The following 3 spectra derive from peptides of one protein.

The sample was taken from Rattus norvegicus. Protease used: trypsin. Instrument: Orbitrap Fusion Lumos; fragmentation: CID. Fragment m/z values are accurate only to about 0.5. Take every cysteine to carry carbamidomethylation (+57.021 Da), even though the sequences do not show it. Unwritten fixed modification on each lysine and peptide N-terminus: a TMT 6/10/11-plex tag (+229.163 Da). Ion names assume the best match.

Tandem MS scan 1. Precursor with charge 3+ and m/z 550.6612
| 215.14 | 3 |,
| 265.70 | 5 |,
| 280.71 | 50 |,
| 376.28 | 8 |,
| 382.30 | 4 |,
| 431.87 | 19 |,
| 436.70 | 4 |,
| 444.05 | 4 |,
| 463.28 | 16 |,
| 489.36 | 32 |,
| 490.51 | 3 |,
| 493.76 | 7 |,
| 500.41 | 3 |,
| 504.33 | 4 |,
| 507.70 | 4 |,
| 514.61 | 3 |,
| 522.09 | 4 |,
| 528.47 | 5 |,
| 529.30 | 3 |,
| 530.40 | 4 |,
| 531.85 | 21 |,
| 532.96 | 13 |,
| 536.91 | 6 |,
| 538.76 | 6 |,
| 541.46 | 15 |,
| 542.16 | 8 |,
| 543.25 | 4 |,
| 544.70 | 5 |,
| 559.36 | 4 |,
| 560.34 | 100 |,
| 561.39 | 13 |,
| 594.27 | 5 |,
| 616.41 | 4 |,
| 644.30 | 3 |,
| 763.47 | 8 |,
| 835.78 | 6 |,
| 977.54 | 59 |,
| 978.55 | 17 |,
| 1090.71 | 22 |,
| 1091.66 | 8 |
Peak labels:
- y3(2+), 280.71
- y1, 376.28
- b5(2+), 431.87
- y2, 463.28
- b6(2+), 489.36
- b7-H2O(2+), 536.91
- precursor-H2O(3+), 544.70
- y3, 560.34
- y3 isotope, 561.39
- b8(2+), 594.27
- b3, 616.41
- b4, 763.47
- b6, 977.54
- b6 isotope, 978.55
- b7, 1090.71
- b7 isotope, 1091.66
Best candidate: CLLFVDIPSK, probability 99%

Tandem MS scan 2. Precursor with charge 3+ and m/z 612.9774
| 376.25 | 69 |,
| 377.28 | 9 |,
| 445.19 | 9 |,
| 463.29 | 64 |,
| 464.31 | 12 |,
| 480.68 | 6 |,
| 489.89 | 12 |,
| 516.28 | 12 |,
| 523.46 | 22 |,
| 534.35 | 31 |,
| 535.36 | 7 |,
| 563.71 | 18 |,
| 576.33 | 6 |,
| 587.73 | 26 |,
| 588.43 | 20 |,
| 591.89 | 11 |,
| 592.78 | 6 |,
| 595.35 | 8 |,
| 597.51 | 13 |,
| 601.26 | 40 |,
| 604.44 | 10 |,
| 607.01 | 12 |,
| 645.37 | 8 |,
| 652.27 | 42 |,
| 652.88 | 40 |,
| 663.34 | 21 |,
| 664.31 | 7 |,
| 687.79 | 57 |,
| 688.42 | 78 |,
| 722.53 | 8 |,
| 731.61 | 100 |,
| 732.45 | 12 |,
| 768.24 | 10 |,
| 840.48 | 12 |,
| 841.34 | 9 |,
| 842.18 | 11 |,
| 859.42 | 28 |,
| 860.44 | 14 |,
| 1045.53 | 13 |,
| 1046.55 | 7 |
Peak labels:
- y1, 376.25
- y1 isotope, 377.28
- y2, 463.29
- y2 isotope, 464.31
- y6-H2O(2+), 480.68
- y6(2+), 489.89
- y3-H2O, 516.28
- b7(2+), 523.46
- y3, 534.35
- y3 isotope, 535.36
- b3, 576.33
- b8(2+) or y8(2+), 587.73
- precursor-H2O(3+), 607.01
- b9(2+), 652.27
- y4 or b4, 663.34
- b10(2+), 687.79
- b11-H2O(2+), 722.53
- b11(2+), 731.61
- b6, 859.42
- b6 isotope, 860.44
- b7, 1045.53
- b7 isotope, 1046.55
Best candidate: CGESPVWEEASK, probability 99%

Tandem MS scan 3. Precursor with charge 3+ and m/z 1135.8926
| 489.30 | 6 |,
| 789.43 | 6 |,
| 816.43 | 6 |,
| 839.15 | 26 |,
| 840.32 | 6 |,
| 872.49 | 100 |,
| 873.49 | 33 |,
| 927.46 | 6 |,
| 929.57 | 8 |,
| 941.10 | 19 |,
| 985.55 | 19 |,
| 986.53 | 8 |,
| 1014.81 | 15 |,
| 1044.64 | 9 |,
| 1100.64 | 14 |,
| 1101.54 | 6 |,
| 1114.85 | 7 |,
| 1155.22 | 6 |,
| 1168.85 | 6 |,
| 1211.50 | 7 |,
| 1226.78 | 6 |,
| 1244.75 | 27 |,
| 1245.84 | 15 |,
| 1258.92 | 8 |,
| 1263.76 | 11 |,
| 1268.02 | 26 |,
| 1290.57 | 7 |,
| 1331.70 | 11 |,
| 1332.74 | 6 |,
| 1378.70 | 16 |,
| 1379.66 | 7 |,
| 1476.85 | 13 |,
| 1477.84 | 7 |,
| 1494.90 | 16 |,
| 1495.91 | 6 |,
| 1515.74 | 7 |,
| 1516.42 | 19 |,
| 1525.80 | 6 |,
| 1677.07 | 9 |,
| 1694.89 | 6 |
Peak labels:
- y4, 489.30
- b4, 816.43
- y8, 872.49
- y8 isotope, 873.49
- b5, 929.57
- b14(2+), 941.10
- y9, 985.55
- y9 isotope, 986.53
- b15(2+), 1014.81
- b6, 1044.64
- y10, 1100.64
- y10 isotope, 1101.54
- b8-H2O, 1226.78
- b8, 1244.75
- b8 isotope, 1245.84
- y11, 1263.76
- b19(2+), 1268.02
- b9, 1331.70
- b9 isotope, 1332.74
- y12, 1378.70
- y12 isotope, 1379.66
- b10-H2O, 1476.85
- b10-H2O isotope, 1477.84
- b10, 1494.90
- b10 isotope, 1495.91
- b24(2+), 1515.74
- y13, 1525.80
- b12-H2O, 1677.07
- b12, 1694.89
Best candidate: IFYYIDSLSYTVDAFDYDLPTGQISNR, probability 99%

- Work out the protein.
  Regucalcin (Rgn, Q03336).

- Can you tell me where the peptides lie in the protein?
  CGESPVWEEASK (16-27), CLLFVDIPSK (28-37), IFYYIDSLSYTVDAFDYDLPTGQISNR (164-190).

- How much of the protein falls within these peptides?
  49 of 299 amino acid residues (16%).